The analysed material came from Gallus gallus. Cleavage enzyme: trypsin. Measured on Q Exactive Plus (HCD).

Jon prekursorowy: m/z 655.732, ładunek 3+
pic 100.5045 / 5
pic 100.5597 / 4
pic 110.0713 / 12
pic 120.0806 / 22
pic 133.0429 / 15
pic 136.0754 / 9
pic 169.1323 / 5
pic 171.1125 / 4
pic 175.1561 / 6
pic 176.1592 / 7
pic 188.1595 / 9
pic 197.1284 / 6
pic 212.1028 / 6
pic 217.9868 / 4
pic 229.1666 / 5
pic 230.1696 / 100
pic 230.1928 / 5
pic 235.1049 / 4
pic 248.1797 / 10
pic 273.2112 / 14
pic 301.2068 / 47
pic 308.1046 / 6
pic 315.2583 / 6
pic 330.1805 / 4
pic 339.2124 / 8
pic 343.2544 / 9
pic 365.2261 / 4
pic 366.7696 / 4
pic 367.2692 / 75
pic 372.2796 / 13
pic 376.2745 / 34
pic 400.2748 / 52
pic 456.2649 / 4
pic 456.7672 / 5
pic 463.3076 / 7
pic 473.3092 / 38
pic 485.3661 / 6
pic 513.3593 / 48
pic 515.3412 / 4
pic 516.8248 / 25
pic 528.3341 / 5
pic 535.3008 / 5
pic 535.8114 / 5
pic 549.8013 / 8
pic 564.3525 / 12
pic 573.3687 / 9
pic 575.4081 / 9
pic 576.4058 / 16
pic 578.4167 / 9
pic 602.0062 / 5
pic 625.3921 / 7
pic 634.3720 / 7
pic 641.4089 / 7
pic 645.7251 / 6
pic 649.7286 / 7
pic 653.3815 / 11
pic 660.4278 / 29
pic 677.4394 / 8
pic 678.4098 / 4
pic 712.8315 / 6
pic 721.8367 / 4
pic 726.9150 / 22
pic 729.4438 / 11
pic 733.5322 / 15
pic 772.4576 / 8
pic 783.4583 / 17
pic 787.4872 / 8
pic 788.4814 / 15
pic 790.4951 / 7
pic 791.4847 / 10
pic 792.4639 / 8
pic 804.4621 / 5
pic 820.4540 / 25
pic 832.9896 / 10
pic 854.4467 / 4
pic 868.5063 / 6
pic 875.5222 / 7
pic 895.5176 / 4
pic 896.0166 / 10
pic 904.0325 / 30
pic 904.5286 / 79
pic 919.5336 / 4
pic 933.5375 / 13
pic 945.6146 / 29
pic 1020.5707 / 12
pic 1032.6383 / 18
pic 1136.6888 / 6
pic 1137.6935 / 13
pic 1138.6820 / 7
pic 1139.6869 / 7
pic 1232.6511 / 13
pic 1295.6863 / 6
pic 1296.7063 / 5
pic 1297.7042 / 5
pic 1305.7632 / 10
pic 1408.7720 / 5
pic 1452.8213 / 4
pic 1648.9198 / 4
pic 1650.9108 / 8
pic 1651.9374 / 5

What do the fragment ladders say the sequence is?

Precursor: m/z 655.732; charge: 3+; neutral mass: 1964.174 Da.

In the y series, reading runs from the C-terminus and begins at water plus a proton (19.018):
y1 376.2745: +357.2567 = K(+229.16)
y2 733.5322: +357.2577 = K(+229.16)
y4 945.6146: +212.0824 = a gap, perhaps D + P
y5 1032.6383: +87.0237 = S
y7 1305.7632: +273.1249 = a gap, perhaps C(+57.02) + L/I, or S + W
y8 1452.8213: +147.0581 = F
MH+ exceeds the last y ion by 512.36, corresponding to an open gap

Start at 1.007 (a proton) and follow the b series from the N-terminus:
b1 301.2068: +300.1995 = A with the terminal +229.16
b2 400.2748: +99.0680 = V
b3 513.3593: +113.0845 = L/I
b4 660.4278: +147.0685 = F
b5 820.4540: +160.0262 = C(+57.02)
b6 933.5375: +113.0835 = L/I
b7 1020.5707: +87.0332 = S
b9 1232.6511: +212.0804 = a gap, perhaps D + P
Between the last b ion and the whole peptide (MH+ - H2O): 714.52 = a mass that would fit K(+229.16) + K(+229.16)

Sequence with mass gaps: [TMT6plex]-AVLFC[Carbamidomethyl]LS[212.0804 Da]K[TMT6plex]K[TMT6plex]. Leu and Ile weigh the same, so both are written L.

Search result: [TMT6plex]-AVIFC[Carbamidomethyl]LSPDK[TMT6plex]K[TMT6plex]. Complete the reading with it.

PD weighs 212.080, for the gap of 212.0804.
Total: 1964.174 Da calculated, 1964.174 Da from the precursor.

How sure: 0.99
Fragment ions: intact tag (230.1696); y2^2+ (367.2692); b2 (400.2748); b3 (513.3593); b1 (301.2068); y4^2+ (473.3092); y1 (376.2745); b4 (660.4278); y4 (945.6146); b5 (820.4540); y5^2+ (516.8248); y8^2+ (726.9150); immonium F (120.0806); y5 (1032.6383); y9^2+ (783.4583); y2 (733.5322); immonium C(cam) (133.0429); a1 (273.2112); b9 (1232.6511); a2 (372.2796); b6 (933.5375); b7 (1020.5707); y7^2+ (653.3815); y10^2+ (832.9896); y7 (1305.7632); y6^2+ (573.3687); a5 (792.4639); p-H2O^3+ (649.7286); int(FC[Carbamidomethyl]) (308.1046); a3 (485.3661); y8 (1452.8213)